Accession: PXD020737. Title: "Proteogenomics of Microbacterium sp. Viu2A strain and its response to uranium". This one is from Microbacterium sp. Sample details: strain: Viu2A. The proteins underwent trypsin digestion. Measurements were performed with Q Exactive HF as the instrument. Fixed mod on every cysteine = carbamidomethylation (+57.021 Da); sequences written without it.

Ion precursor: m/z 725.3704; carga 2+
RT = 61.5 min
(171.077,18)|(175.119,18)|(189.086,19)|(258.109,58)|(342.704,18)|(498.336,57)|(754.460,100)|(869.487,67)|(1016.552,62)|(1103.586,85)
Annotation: 175.119 (y(1)+), 498.336 (y(4)+), 754.460 (y(7)+), 869.487 (y(8)+), 1016.552 (y(9)+), 1103.586 (y(10)+), 189.086 (b(2)+), 171.077 (b(2)-H2O+), 258.109 (b(3)-H2O+)
Leading candidate: TSSASFDGAQPILR - confident
Mods: none
Calculated monoisotopic mass: 1448.7260 Da
Matched intensity: 96%
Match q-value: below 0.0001
Measured neutral mass: 1448.726 Da
Order not shown by the fragments: T1-S2, S3-A4, G8-Q10, P11-L13